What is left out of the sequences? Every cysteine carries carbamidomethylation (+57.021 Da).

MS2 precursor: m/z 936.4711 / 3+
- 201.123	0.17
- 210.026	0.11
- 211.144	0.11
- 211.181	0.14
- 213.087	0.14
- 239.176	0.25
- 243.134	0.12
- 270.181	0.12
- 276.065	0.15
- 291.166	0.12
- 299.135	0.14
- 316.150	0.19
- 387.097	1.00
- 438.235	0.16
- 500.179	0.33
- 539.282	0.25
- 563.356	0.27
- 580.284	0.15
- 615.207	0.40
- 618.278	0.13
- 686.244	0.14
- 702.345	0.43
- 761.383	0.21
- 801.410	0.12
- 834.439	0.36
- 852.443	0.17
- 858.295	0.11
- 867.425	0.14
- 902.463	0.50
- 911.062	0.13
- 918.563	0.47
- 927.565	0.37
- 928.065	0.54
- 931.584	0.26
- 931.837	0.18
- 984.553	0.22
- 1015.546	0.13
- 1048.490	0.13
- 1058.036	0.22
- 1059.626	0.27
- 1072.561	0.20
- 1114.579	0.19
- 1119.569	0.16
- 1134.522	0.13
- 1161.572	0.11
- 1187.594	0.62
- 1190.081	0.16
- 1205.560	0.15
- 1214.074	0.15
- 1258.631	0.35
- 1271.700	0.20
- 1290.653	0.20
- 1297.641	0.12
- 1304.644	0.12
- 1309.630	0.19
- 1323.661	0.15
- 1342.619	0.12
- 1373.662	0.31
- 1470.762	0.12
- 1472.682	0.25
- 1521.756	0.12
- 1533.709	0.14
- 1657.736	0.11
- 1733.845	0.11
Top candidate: SLDLDEFANVGLDKPIDLM(+15.99)VLSACR
Estimated confidence: 60%
Also possible: anything else, probability 40%
Precursor neutral mass: 2806.391 Da
Marked peaks:
201.123 b2
316.150 b3
852.443 y15^2+
1190.081 y21^2+
1290.653 y11

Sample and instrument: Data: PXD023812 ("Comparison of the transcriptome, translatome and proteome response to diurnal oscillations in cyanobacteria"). The sample was obtained from Synechocystis sp. PCC 6803 substr. GT-I. The study asks why oscillating transcription under day-night cycles does not translate into oscillating protein levels in cyanobacteria. Synechocystis sp. PCC 6803 was grown in a turbidostat photobioreactor under an artificial sinusoidal day-night light regime and sampled at five diurnal time points in duplicate. The runs are the shotgun proteomics layer of a transcriptome, translatome and proteome comparison. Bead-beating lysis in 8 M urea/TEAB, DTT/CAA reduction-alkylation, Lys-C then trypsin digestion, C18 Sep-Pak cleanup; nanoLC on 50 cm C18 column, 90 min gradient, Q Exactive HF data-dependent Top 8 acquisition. Recorded for this sample: strain: PCC 6803 substrain GT-I; material: cells; medium: BG-11; setting: turbidostat photobioreactor, artificial day-night light regime, 7% CO2. Enzymatic digestion was performed using trypsin. The measurements used Q Exactive HF as the mass spectrometer and HCD for fragmentation.